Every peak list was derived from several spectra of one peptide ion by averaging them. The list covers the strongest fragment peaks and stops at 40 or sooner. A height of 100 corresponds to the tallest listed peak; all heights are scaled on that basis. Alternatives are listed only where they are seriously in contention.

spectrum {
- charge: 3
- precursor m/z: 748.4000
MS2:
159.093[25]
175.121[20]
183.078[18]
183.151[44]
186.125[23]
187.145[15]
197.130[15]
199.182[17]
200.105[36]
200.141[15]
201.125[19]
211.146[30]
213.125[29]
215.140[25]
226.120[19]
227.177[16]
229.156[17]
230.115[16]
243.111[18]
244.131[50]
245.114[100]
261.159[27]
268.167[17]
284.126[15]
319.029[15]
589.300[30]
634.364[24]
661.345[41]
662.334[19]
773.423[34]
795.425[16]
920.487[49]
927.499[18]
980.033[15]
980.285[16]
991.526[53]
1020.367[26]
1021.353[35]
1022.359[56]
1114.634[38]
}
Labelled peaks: 261.159 = y3, 589.300 = y6, 773.423 = y8, 920.487 = y9, 991.526 = y10, 927.499 = y15^2, 227.177 = b2, 186.125 = y2-H2O, 244.131 = y3-NH3, 199.182 = a2
Possible peptides:
- LLYEC[GeranylGeranyl]NPM[Oxidation]AFLAEQAGGK (0.90)
Modified residues: geranylgeranylation on C5 and oxidation on M8; Explained intensity: 29%; Cleavages seen: 7 of 17; Protein: Fructose-1,6-bisphosphatase class 1 (fbp, P0A993); Location: 272-289; Protein's organism: Escherichia coli; Order taken from the database: E4-M8, L11-A12, E13-A15, G16-K18

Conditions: This one is from Escherichia coli. Fragmentation method: HCD.